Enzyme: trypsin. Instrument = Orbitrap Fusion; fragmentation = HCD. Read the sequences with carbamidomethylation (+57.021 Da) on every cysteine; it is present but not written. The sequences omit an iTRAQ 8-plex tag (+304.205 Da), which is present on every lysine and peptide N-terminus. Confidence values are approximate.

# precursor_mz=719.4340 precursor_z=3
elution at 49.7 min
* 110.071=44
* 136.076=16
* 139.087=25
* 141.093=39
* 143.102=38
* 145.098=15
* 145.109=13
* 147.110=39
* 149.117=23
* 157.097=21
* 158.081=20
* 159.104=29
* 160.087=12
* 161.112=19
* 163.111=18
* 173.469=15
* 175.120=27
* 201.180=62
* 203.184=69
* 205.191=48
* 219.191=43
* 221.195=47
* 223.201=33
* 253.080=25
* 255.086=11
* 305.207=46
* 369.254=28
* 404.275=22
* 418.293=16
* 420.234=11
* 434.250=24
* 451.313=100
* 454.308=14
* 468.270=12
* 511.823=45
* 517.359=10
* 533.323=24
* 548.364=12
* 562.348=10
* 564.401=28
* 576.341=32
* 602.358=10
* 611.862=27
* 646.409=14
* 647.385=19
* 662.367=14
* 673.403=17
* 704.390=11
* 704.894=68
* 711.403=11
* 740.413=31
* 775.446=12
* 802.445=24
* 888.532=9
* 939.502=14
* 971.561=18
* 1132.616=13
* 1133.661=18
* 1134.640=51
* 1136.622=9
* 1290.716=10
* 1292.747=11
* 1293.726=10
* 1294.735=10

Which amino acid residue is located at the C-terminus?
Residue: lysine (K).

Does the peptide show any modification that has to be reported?
No modifications to list.

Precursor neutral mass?
A neutral mass of 2155.280 Da follows from (m/z − 1.00728) × 3.

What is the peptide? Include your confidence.
KAVDEAADALLK (firm, 99%)

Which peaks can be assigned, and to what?
369.254 b(1)++, 451.313 y(1)+, 454.308 b(3)++, 511.823 b(4)++, 564.401 y(2)+, 576.341 b(5)++, 611.862 b(6)++, 647.385 b(7)++, 704.894 b(8)++, 740.413 b(9)++, 1133.661 b(5)-H2O+, 1134.640 b(5)-NH3+